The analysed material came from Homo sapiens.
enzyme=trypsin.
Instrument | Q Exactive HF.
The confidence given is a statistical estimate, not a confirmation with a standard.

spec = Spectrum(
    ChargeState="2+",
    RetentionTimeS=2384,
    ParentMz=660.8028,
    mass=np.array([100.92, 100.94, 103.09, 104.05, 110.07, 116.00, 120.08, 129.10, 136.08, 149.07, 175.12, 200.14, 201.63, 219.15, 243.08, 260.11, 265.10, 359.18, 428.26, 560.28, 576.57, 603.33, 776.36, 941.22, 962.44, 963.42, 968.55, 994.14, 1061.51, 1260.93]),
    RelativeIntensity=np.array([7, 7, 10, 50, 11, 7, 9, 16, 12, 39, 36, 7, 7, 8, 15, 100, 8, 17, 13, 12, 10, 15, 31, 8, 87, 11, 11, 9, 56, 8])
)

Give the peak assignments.
175.12 -> y1+ +R, 560.28 -> y5+, 776.36 -> y7+ +DT, 962.44 -> y8+ +W, 1061.51 -> y9+ +V, 260.11 -> b2+ +MQ, 359.18 -> b3+ +V, 243.08 -> b2-NH3+, 104.05 -> immonium M

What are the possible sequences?
MQVWDTAGQER (secure)

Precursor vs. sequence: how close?
m/z (calc) = 660.8037; error = -1.4 ppm.